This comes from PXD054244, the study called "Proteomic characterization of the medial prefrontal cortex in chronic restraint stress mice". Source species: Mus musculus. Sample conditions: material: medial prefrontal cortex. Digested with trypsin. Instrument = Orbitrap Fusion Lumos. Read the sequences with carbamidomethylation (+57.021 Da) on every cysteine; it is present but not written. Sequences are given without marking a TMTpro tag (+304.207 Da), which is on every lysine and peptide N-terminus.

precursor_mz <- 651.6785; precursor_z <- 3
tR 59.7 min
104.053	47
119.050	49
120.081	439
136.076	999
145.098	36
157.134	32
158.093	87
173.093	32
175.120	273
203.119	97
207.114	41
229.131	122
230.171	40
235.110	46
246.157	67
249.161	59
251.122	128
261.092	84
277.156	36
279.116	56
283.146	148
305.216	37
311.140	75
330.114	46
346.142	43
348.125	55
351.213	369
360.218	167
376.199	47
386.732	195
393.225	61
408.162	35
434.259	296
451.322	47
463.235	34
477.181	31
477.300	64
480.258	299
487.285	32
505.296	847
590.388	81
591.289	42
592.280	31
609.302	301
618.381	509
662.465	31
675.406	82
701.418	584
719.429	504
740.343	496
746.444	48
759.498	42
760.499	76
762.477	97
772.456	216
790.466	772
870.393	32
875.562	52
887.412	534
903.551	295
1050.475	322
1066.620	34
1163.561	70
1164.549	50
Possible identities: {"EAITALYFMESFAR": "high"}
Theoretical neutral mass: 1952.0038 Da; Precursor mass error: +5.0 ppm; Backbone bonds with an ion: 13 of 13; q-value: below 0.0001; From protein: Syntaxin-binding protein 5-like (Stxbp5l, Q5DQR4); Protein positions: 829-842; Protein's organism: Mus musculus; Residues whose order the peaks leave open: none
Peak labels:
mz,ion
175.120,y1
246.157,y2
393.225,y3
480.258,y4
609.302,y5
740.343,y6
887.412,y7
1050.475,y8
1163.561,y9
434.259,b1
505.296,b2
618.381,b3
719.429,b4
790.466,b5
903.551,b6
1066.620,b7
158.093,y1-NH3
229.131,y2-NH3
376.199,y3-NH3
463.235,y4-NH3
591.289,y5-H2O
592.280,y5-NH3
870.393,y7-NH3
487.285,b2-H2O
701.418,b4-H2O
772.456,b5-H2O
477.300,a2
590.388,a3
145.098,int(TA-CO)
173.093,int(TA)
207.114,int(SF-CO)
235.110,int(SF)
249.161,int(LY-CO)
251.122,int(FM-CO)
261.092,int(ME)
277.156,int(LY)
279.116,int(FM)
283.146,int(YF-CO)
311.140,int(YF)
330.114,int(MES-H2O)
348.125,int(MES)
408.162,int(FME)
104.053,imm(M)
120.081,imm(F)
136.076,imm(Y)
305.216,cleaved tag